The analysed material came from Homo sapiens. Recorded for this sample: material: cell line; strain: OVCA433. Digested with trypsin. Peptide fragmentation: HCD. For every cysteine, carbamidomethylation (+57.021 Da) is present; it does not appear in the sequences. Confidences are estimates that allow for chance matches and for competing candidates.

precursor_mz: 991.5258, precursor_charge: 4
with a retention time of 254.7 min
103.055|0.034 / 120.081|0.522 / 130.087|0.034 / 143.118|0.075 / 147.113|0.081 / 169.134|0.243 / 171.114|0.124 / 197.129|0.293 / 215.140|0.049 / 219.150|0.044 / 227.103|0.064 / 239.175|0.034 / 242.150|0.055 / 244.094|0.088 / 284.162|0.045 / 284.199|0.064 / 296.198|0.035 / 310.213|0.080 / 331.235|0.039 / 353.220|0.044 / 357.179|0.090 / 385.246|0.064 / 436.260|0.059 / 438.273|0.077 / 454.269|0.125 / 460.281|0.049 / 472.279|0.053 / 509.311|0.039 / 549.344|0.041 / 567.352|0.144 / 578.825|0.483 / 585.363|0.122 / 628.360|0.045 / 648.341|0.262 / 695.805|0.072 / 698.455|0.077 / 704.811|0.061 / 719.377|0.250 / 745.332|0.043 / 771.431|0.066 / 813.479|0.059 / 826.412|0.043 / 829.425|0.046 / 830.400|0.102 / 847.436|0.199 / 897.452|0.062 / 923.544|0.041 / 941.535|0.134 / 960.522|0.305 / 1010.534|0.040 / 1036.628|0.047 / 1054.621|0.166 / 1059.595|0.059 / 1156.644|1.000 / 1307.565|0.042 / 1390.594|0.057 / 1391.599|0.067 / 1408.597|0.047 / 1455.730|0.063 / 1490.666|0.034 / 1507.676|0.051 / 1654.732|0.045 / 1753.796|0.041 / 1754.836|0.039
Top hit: AVITSLLDQIPEMFADTRETETVFVPVIQAGMEALK - confident, 99%
PTMs: none
Calculated mass: 3962.0421 Da
Error: +8.1 ppm
Share of listed intensity explained: 80%
Species: Homo sapiens
Neutral mass: 3962.074 Da
Residues whose order the peaks leave open: A1-V2, L7-D8, P11-F24, G31-M32, A34-L35
Matched peaks: {"120.08": "imm F", "130.09": "y1-NH3", "143.12": "a2", "147.11": "y1", "169.13": "int. VP-CO", "171.11": "b2", "197.13": "int. VP", "215.14": "int. IT", "227.10": "int. PE", "242.15": "int. QI", "244.09": "int. DQ", "284.20": "b3", "296.20": "int. VPV", "310.21": "int. PVI", "331.24": "y3", "357.18": "int. LDQ", "385.25": "b4", "438.27": "int. PVIQ", "454.27": "b5-H2O", "460.28": "y4", "472.28": "b5", "509.31": "int. PVIQA", "567.35": "b6-H2O", "578.83": "y11^2", "585.36": "b6", "628.36": "y12^2", "648.34": "y6", "719.38": "y7", "813.48": "b8", "829.43": "y8-H2O", "847.44": "y8", "941.54": "b9", "960.52": "y9", "1054.62": "b10", "1059.60": "y10", "1156.64": "y11"}